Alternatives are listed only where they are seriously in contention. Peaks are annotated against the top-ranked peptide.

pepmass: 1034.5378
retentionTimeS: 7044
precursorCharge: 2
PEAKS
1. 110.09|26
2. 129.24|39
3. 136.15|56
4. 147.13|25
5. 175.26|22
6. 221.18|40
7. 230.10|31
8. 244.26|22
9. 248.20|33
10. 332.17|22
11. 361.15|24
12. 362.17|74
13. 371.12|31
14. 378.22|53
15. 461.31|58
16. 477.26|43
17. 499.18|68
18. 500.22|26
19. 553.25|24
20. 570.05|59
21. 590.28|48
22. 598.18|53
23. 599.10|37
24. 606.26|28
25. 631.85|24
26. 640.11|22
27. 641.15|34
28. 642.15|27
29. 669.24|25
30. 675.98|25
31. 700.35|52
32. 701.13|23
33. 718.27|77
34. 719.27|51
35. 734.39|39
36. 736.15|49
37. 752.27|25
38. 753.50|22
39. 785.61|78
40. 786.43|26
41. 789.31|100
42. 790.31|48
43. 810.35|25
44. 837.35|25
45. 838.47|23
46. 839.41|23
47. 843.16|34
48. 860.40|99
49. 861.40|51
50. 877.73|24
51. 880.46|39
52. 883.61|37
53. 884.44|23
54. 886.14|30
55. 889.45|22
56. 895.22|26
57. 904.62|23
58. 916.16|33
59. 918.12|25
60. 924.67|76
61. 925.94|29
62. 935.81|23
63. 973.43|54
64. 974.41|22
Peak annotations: {"y8": 789.31, "y9": 860.40, "y15++": 785.61, "y7": 718.27, "y17++": 924.67, "y3": 362.17, "b4": 499.18, "y4": 461.31, "immonium Y": 136.15, "y10": 973.43, "b5": 598.18, "y9 13C": 861.40, "y14++": 736.15, "y8 13C": 790.31, "y5": 590.28, "b2": 221.18, "y16++": 843.16, "y2": 248.20, "b4 13C": 500.22, "b12++": 675.98, "y1": 147.13, "b7-NH3": 837.35, "b6": 669.24, "y10 13C": 974.41}
Rank 1: GYYDVAK(cam)QLLAAGAEVNTK
Match confidence: likely, 70%
Precursor neutral mass: 2067.061 Da

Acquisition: The proteins had been digested by trypsin. Method used for fragmentation: HCD. Fragment tolerance: 0.5 m/z.